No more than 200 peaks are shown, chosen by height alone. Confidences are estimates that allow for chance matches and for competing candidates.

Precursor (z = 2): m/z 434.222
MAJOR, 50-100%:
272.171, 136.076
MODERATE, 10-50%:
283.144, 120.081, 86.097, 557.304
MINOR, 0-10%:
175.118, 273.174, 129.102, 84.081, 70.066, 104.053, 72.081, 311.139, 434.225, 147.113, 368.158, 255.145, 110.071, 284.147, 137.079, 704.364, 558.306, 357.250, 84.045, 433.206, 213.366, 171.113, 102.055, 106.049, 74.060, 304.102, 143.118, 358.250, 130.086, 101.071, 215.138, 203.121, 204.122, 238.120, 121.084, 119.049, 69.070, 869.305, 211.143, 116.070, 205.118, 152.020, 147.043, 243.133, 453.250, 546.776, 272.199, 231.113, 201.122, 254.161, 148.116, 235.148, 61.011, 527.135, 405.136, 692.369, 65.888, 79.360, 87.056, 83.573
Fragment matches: 272.171 y2, 136.076 immonium Y, 283.144 a2, 120.081 immonium F, 86.097 immonium L/I, 557.304 y5, 175.118 y1, 273.174 y2 isotope, 70.066 immonium P, 311.139 b2, 368.158 b3, 255.145 y2-NH3, 284.147 a2 isotope, 137.079 immonium Y isotope, 704.364 y6, 558.306 y5 isotope, 433.206 internal-FGID, 171.113 internal-GI, 143.118 internal-GI-CO, 121.084 immonium F isotope, 254.161 y2-H2O
Possible sequences:
- YFGIDPR - firm
Modifications: none | Monoisotopic mass: 866.4287 Da | Intensity explained: 79% | Backbone bonds with an ion: 5 of 6 | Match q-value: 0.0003 | Observed mass: 866.429 Da

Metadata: The sample comes from Maribacter sp. MAR_2009_72. Cells pelleted, bead-beating lysis, short SDS-PAGE run, in-gel trypsin digestion, C18 desalting; EASY-nLC 1200 with self-packed C18 column, 85 min gradient, Q Exactive HF data-dependent top 15 acquisition, label-free quantification. Sample conditions: strain: MAR_2009_72 (DSM 29384); material: cells; medium: HaHa_100V with 0.3 g/L casamino acids; treatment: galactose; dose: 2 g/L; time: harvest at OD600 0.25. Cleavage enzyme: trypsin. The peptide ions were fragmented by HCD; the mass spectrometer was Q Exactive HF.